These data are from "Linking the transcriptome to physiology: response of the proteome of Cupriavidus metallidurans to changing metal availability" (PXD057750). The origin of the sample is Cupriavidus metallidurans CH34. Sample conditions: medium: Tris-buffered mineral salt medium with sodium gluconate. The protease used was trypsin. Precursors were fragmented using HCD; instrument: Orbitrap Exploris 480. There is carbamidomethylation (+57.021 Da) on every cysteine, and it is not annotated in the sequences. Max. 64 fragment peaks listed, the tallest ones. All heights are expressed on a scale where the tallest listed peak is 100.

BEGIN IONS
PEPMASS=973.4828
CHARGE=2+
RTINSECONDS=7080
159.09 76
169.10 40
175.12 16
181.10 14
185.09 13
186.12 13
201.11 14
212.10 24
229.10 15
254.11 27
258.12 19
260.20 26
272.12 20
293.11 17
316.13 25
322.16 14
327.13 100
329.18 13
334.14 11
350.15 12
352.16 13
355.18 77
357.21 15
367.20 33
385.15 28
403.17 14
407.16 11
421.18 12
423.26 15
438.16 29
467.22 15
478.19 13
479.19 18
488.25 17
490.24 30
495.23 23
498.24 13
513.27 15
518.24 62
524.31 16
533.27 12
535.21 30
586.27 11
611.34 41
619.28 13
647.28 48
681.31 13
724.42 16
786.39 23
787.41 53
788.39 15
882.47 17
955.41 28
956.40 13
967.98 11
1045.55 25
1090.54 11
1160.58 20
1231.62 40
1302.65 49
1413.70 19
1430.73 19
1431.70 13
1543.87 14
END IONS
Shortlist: {"MPSSLQAADYSAISTYLK": "high"}
Mods: none; Molecular formula: C86H136N20O29S; Calculated monoisotopic mass: 1944.9503 Da; Error: +0.4 ppm; Bonds covered: 13 of 17; Taxon: Cupriavidus metallidurans; Precursor neutral mass: 1944.951 Da; Order not shown by the fragments: M1-P2, Y10-A12, L17-K18
Matched peaks: 201.11 a(2), 229.10 b(2), 254.11 internal PSS-H2O, 260.20 y(2), 272.12 internal PSS, 316.13 b(3), 329.18 internal SLQ, 385.15 b(4)-H2O, 403.17 b(4), 423.26 y(3), 498.24 b(5)-H2O, 513.27 internal PSSLQ, 524.31 y(4), 611.34 y(5), 724.42 y(6), 786.39 b(8), 1045.55 y(9), 1160.58 y(10), 1231.62 y(11), 1302.65 y(12), 1413.70 y(13)-NH3, 1430.73 y(13)